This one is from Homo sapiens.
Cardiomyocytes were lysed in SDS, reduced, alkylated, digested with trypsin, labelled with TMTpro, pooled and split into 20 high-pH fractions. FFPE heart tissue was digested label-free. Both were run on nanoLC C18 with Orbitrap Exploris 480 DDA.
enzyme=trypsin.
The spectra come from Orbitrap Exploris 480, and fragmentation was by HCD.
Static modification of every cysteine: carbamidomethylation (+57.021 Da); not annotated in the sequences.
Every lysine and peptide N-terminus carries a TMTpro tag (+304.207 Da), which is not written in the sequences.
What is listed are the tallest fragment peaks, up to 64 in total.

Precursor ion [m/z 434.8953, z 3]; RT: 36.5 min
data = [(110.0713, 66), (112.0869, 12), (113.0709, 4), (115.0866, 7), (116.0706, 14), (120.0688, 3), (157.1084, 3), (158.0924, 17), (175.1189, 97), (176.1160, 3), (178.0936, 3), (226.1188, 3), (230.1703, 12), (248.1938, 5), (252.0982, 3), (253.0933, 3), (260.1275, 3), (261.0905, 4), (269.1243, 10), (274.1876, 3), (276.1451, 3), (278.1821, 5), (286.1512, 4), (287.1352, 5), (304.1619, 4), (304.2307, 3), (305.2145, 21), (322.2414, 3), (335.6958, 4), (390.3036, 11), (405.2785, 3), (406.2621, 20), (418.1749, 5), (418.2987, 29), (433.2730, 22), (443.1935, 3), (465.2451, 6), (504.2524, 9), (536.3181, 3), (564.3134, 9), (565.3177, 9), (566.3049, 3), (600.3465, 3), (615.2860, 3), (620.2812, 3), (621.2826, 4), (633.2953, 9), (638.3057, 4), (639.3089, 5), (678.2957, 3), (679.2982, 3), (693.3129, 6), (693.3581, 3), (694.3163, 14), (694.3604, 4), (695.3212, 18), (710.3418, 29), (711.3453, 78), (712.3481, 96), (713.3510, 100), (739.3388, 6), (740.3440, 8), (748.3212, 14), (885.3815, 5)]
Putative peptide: LHDESNQR - 0.99
Modified residues: only the fixed ones
Chemical formula: C47[13C]7H88N16[15N]2O19
Theoretical neutral mass: 1301.6649 Da
Share of listed intensity explained: 36%
Cleavages seen: 5 of 7
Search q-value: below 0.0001
Protein: Calmodulin-regulated spectrin-associated protein 1 (CAMSAP1, Q5T5Y3)
Residues: 1171-1178
Species: Homo sapiens
Order not fixed by the main ion series: S5-Q7
Identified fragments: y1 175.1189, y4 504.2524, y5 633.2953, y6 748.3212, y7 885.3815, y7++ 443.1935, b1 418.2987, b2++ 278.1821, b3++ 335.6958, y1-H2O 157.1084, y1-NH3 158.0924, y2-NH3 286.1512, y5-H2O 615.2860, a1 390.3036, imm H 110.0713, imm R-NH3 112.0869, cleaved tag 305.2145